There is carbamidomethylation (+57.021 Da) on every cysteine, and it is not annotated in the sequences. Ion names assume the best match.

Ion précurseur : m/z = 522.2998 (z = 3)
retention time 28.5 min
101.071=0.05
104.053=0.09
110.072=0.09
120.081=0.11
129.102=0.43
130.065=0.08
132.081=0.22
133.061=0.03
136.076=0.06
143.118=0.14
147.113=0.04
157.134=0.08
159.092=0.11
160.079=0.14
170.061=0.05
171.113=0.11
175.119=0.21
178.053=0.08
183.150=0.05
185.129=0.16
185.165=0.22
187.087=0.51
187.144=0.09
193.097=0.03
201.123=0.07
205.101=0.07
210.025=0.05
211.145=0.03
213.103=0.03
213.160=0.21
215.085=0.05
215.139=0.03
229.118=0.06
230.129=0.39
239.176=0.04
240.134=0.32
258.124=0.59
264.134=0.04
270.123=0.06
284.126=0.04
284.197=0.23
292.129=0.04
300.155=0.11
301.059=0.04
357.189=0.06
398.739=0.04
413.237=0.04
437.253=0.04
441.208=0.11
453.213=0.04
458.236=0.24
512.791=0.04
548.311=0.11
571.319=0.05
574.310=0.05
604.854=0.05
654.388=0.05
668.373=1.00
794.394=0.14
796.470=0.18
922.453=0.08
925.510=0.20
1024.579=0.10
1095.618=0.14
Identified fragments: y1 (175.119); y4 (458.236); y5 (571.319); y6 (668.373); y7 (796.470); y7++ (398.739); y8 (925.510); y9 (1024.579); y9++ (512.791); y10 (1095.618); y10++ (548.311); y11++ (604.854); y12++ (654.388); b2 (258.124); b3 (357.189); y4-NH3 (441.208); a2 (230.129); AV-CO internal (143.118); IA-CO internal (157.134); AV internal (171.113); PL-CO internal (183.150); IA internal (185.129); VI-CO internal (185.165); VE-CO internal (201.123); PL internal (211.145); VI internal (213.160); VE internal (229.118); PGE internal (284.126); VIA internal (284.197); AVE internal (300.155); IAVE internal (413.237); W immonium (159.092)
Peptide: AWVIAVEKPLPGER (very high)
PTMs: none; Chemical formula: C73H117N19O19; Theoretical neutral mass: 1563.8773 Da; Bonds covered: 10 of 13; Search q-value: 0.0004; Order not shown by the fragments: A1-W2, P11-E13

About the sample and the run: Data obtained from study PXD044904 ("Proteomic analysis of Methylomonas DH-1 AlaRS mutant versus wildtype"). Species of origin: Methylomonas sp. Experimental condition: strain: DH-1; material: cells; medium: nitrate mineral salts medium with 20% methane. The digest was prepared with trypsin. Acquisition: HCD on Q Exactive Plus.